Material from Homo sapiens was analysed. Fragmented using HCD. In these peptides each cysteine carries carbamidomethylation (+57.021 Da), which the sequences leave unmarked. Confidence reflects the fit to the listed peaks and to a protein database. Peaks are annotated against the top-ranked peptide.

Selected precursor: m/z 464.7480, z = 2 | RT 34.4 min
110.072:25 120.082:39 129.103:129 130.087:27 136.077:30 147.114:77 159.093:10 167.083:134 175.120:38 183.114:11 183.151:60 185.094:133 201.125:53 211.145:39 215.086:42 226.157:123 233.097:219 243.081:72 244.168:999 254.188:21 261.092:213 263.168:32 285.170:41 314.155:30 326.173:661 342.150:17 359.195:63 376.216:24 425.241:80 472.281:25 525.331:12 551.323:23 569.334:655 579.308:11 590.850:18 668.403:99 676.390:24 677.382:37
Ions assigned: 129.10: y1-H2O, 130.09: y1-NH3, 147.11: y1, 183.15: internal PL-CO, 211.15: internal PL, 226.16: y2-H2O, 233.10: a2, 243.08: b2-H2O, 244.17: y2, 261.09: b2, 285.17: y5++, 326.17: internal PLD, 342.15: b3-H2O, 359.20: y3, 425.24: internal VPLD, 472.28: y4, 551.32: y5-H2O, 569.33: y5, 668.40: y6
First choice: Q(+0.98)MVPLDPK 99%
PTMs: deamidation on Q1; Precursor error: +8.5 ppm; Intensity explained: 83%; Bond coverage: 6 of 7; Source protein: Thrombospondin-2 (THBS2, P35442); Precursor neutral mass: 927.481 Da